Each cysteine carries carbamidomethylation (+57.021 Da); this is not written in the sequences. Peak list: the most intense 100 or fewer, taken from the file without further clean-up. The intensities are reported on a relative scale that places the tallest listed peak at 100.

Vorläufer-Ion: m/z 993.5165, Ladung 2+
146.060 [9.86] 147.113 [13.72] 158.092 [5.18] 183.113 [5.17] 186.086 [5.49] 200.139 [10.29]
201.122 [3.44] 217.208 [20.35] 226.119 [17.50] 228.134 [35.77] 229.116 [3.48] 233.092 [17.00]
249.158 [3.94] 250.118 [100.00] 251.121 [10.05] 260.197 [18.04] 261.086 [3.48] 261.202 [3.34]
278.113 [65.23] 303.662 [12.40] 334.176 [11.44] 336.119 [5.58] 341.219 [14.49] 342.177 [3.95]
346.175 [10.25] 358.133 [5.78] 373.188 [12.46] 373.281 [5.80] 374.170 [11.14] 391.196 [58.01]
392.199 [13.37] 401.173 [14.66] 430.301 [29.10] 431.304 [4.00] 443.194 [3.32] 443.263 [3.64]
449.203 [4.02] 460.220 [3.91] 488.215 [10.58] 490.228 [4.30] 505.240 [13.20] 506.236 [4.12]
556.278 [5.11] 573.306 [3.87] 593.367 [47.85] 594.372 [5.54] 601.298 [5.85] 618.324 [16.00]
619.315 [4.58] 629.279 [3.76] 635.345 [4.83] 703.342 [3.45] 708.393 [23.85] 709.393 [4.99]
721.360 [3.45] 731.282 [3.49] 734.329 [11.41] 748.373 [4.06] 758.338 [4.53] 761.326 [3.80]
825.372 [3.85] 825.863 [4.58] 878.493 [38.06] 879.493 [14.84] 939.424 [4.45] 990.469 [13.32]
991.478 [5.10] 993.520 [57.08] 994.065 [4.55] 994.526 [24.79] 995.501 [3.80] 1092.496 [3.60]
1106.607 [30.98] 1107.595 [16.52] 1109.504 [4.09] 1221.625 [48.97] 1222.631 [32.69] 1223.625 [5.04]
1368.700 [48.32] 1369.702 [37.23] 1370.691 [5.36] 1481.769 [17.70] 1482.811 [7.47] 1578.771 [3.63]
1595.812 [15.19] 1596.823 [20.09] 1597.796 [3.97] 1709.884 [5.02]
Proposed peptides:
* NYLNLFDIDGLDYGLIK: almost certain, 99%
Precursor mass error: +1.9 ppm
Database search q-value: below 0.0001
Residues whose order the peaks leave open: N1-Y2, I8-D9, G10-L11
Fragment assignments:
| m/z | ion |
|---|---|
| 250.118 | a2 |
| 278.113 | b2 |
| 391.196 | b3 |
| 1221.625 | y11 |
| 1368.700 | y12 |
| 593.367 | y5 |
| 878.493 | y8 |
| 1369.702 | y12+i |
| 228.134 | internal-LN |
| 1222.631 | y11+i |
| 1106.607 | y10 |
| 430.301 | y4 |
| 708.393 | y6 |
| 1596.823 | y14+i |
| 260.197 | y2 |
| 1481.769 | y13 |
| 618.324 | b5 |
| 1595.812 | y14 |
| 879.493 | y8+i |
| 341.219 | internal-LNL |
| 147.113 | y1 |
| 392.199 | b3+i |
| 505.240 | b4 |
| 373.188 | b3-H2O |
| 334.176 | internal-YGL |
| 374.170 | b3-NH3 |
| 488.215 | b4-NH3 |
| 200.139 | internal-LN-CO |
| 251.121 | a2+i |
| 601.298 | b5-NH3 |
| 373.281 | y3 |
| 336.119 | internal-DYG |
| 594.372 | y5+i |
| 1223.625 | y11+2i |
| 709.393 | y6+i |
| 490.228 | internal-NLFD |
| 748.373 | b6-NH3 |
| 449.203 | internal-GLDY |
| 431.304 | y4+i |
| 229.116 | internal-DI |
| 261.086 | b2-NH3 |
| 201.122 | internal-DI-CO |
| 261.202 | y2+i |

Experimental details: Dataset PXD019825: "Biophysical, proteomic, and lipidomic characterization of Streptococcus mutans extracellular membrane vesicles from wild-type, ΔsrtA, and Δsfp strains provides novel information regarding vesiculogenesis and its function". Taxon: Streptococcus mutans serotype C. Proteins were digested with trypsin. The spectra were recorded on Q Exactive HF.